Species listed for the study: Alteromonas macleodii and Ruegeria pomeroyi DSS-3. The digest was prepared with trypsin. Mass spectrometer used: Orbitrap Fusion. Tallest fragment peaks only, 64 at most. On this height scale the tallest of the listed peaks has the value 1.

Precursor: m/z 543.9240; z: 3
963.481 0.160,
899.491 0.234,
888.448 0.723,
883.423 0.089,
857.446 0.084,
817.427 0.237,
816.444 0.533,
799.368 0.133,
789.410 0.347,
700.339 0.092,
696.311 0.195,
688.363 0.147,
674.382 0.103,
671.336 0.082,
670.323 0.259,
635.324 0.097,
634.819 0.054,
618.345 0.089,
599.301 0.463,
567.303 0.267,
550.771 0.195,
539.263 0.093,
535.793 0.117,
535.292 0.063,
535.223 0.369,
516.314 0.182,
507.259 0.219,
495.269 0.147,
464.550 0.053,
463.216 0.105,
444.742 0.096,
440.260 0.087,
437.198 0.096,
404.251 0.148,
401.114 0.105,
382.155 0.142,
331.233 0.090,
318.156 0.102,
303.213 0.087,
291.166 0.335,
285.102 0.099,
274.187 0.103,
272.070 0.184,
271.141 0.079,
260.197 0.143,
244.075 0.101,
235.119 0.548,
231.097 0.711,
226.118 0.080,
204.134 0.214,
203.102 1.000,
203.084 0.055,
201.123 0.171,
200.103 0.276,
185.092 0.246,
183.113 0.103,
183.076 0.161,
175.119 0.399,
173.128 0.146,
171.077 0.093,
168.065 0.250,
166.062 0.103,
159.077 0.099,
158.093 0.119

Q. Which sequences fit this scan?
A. TEMAPHM(ox)PTSEAALK 0.99

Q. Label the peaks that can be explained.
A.
a2: 203.102
b2: 231.097
y2: 260.197
y3: 331.233
int(PHM(ox)): 382.155
int(MAPH): 437.198
y10++: 550.771
y11-CH4SO++: 567.303
y11++: 599.301
y6: 618.345
y12++: 634.819
y13++: 700.339
y8: 816.444
y9: 963.481

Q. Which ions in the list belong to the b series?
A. b2.

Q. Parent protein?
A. Polyamine ABC trasnporter, periplasmic polyamine-binding protein (SPO3473, Q5LMT9, Ruegeria pomeroyi), residues 316 to 330.